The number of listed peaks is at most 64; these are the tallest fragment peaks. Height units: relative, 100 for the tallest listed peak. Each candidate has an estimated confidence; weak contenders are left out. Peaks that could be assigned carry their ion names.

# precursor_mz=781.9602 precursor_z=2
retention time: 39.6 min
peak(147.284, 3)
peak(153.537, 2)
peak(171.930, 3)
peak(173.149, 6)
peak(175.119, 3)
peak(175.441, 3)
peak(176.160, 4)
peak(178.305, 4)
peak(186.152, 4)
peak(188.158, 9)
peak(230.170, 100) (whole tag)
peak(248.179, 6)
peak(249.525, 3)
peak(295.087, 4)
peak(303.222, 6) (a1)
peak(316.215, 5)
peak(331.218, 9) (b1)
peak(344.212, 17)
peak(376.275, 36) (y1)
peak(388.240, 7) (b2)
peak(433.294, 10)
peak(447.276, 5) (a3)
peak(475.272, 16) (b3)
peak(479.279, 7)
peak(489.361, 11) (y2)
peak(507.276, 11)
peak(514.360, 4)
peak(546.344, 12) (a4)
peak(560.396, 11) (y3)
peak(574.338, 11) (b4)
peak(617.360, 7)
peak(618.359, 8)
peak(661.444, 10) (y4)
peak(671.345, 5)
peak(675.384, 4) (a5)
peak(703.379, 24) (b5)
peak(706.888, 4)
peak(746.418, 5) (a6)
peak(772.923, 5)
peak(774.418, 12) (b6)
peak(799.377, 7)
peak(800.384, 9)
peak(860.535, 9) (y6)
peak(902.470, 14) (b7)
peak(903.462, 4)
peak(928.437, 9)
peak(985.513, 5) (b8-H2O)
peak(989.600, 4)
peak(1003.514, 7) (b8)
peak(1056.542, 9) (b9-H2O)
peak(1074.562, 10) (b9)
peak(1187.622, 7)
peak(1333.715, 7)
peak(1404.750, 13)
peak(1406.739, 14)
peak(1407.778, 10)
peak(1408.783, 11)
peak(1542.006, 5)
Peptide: [TMT6plex]-TGSVEAQTALK[TMT6plex]
Probability: 99%
Modifications: a TMT 6/10/11-plex tag on the N-terminus and a TMT 6/10/11-plex tag on K11
Chemical formula: C62[13C]8H121N15[15N]2O22
Precursor mass error: -1.5 ppm
Backbone bonds with an ion: 10 of 10
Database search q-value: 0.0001

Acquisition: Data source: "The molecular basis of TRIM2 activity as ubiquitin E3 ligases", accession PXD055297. Organisms in this study: Homo sapiens and Mus musculus. Sample conditions: method: TMT isobaric labelling, high pH reversed-phase fractionation, nanoLC-MS/MS DDA; fraction: fraction 11. The protease used was trypsin. The method of fragmentation was HCD.